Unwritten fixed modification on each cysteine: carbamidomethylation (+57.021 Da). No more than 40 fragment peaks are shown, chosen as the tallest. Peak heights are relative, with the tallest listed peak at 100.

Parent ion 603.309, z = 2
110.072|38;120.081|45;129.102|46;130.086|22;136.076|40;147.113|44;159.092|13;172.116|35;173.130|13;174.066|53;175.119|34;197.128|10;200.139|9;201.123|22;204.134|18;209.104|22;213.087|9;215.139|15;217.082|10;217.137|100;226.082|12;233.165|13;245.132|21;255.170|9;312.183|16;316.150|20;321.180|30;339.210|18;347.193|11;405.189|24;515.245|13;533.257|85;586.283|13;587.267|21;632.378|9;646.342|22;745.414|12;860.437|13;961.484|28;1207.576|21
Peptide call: MLTDVLPDSSK (99%)
Molecular formula: C51H88N12O19S
Explained intensity: 45%
Cleavages seen: 7 of 10
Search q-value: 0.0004
Measured neutral mass: 1204.603 Da
Specificity: one end was not made by the enzyme
Interpreted peaks: 147.113 (y1) | 321.180 (y3) | 533.257 (y5) | 646.342 (y6) | 745.414 (y7) | 860.437 (y8) | 961.484 (y9) | 245.132 (b2) | 129.102 (y1-H2O) | 130.086 (y1-NH3) | 515.245 (y5-H2O) | 217.137 (a2) | 316.150 (int(TDV))

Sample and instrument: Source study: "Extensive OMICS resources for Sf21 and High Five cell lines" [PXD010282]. Organisms in this study: Spodoptera frugiperda and Trichoplusia ni. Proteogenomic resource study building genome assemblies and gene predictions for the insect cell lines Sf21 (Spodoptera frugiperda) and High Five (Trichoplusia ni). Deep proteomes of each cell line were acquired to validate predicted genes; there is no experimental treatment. The proteins underwent trypsin digestion. Fragment m/z values are singly charged equivalents where a charge could be assigned, and as recorded otherwise.